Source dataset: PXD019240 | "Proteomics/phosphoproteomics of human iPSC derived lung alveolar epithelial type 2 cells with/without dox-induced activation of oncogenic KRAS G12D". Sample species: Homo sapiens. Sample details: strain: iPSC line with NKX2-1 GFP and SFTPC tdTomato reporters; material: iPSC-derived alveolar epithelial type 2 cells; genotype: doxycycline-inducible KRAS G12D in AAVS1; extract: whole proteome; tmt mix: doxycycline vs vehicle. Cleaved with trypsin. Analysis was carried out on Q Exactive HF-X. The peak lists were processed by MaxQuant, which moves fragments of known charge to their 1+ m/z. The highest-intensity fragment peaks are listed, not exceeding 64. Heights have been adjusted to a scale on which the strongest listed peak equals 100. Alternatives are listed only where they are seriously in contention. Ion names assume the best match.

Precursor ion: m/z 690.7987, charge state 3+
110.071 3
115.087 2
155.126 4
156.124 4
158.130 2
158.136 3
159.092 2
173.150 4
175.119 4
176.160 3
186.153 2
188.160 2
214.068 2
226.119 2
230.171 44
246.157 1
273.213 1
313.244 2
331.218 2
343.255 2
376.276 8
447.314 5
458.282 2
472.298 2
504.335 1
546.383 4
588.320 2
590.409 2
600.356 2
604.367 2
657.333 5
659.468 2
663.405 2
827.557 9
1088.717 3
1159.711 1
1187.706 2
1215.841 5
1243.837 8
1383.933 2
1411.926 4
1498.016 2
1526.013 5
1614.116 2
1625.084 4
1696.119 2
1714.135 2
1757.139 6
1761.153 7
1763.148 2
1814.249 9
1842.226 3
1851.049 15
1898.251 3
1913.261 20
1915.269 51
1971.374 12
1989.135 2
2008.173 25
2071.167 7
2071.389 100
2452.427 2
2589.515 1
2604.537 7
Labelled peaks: 376.276 [y1], 447.314 [y2], 546.383 [y3], 659.468 [y4], 827.557 [y6], 458.282 [b1], 1243.837 [b4], 1411.926 [b6], 1215.841 [a4], 1383.933 [a6], 230.171 [cleaved tag]
Best candidate: (tmt)-K(succ)AK(tmt)K(tmt)PALVAK(tmt) (prob. 40%); or something unlisted (prob. 60%)